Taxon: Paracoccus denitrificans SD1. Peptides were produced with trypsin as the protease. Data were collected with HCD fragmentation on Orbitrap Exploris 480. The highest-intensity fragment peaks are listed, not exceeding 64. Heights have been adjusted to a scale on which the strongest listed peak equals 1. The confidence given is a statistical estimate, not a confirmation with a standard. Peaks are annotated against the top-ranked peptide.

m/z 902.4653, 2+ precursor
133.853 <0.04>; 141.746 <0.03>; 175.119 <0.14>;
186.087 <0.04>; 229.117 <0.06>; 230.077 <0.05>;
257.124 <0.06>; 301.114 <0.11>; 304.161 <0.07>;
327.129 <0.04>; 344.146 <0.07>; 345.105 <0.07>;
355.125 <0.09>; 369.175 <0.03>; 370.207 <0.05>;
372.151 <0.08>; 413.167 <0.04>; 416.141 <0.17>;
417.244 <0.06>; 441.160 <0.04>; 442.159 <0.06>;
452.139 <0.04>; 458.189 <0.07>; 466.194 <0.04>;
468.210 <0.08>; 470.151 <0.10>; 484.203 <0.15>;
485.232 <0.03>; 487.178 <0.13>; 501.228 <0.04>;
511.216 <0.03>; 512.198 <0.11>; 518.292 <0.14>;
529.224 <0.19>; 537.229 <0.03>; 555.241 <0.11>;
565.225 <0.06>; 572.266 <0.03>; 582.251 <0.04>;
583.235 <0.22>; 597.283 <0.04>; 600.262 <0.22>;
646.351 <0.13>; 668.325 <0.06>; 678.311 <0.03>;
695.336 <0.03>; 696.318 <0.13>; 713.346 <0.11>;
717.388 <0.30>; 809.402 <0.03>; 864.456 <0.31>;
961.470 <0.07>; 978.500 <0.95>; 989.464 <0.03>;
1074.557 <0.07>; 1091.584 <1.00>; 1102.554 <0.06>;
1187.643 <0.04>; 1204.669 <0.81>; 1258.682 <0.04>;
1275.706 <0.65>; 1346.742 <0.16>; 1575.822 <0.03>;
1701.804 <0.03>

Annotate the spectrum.
y1 at 175.119 | y2 at 304.161 | y3 at 417.244 | y4 at 518.292 | y5 at 646.351 | y6 at 717.388 | y7 at 864.456 | y8 at 978.500 | y9 at 1091.584 | y10 at 1204.669 | y11 at 1275.706 | y12 at 1346.742 | y14 at 1575.822 | b2 at 229.117 | b3 at 344.146 | b4 at 458.189 | b5 at 529.224 | b6 at 600.262 | b7 at 713.346 | y8-NH3 at 961.470 | y9-NH3 at 1074.557 | y10-NH3 at 1187.643 | y11-NH3 at 1258.682 | b4-NH3 at 441.160 | b5-H2O at 511.216 | b5-NH3 at 512.198 | b6-H2O at 582.251 | b6-NH3 at 583.235 | b7-H2O at 695.336 | b7-NH3 at 696.318 | b8-NH3 at 809.402 | a5 at 501.228 | a6 at 572.266 | int NA at 186.087 | int DN at 230.077 | int NAA at 257.124 | int DNA at 301.114 | int DDN at 345.105 | int NAAL at 370.207 | int DNAA at 372.151 | int DDNA at 416.141

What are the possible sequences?
1. LDDNAALLNFAQTLER [0.99]

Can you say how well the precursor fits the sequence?
The error is -0.1 ppm relative to the theoretical m/z of 902.4654.

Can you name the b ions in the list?
b2, b3, b4, b5, b6 and b7.

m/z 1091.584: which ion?
What appears at m/z 1091.584 is y9, namely the last 9 residues (LNFAQTLER), charge 1+.